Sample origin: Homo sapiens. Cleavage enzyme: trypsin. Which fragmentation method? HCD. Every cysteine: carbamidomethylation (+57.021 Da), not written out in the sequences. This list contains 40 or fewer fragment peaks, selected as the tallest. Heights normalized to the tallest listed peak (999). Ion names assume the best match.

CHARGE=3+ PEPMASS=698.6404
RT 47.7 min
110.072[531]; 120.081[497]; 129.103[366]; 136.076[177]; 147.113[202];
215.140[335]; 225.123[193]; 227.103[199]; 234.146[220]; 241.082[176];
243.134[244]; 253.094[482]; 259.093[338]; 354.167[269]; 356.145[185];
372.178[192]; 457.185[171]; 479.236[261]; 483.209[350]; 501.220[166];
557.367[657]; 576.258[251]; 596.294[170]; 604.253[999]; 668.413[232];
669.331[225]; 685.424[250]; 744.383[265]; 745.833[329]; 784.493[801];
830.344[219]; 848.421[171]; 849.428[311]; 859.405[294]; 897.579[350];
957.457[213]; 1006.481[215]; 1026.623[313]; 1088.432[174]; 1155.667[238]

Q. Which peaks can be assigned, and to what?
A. b5 (604.253) | immonium H (110.072) | immonium F (120.081) | b2 (253.094) | y1-H2O (129.103) | y12++ (745.833) | y7 (859.405) | y6 (744.383) | a5 (576.258) | b7 (830.344) | y8 (1006.481) | y1 (147.113) | int(PEE) (356.145) | b9 (1088.432) | b4 (457.185)

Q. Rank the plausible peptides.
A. HDFGFPEEEFDGHQFQK - high, 99%

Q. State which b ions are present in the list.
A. b2, b4, b5, b7 and b9.

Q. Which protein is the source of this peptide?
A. Interferon alpha-4 (IFNA4, P05014), residues 57 to 73.

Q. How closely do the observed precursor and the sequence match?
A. m/z calculated: 698.6378. Resulting error: +3.7 ppm.

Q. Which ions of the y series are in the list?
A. y1, y6, y7, y8 and y12.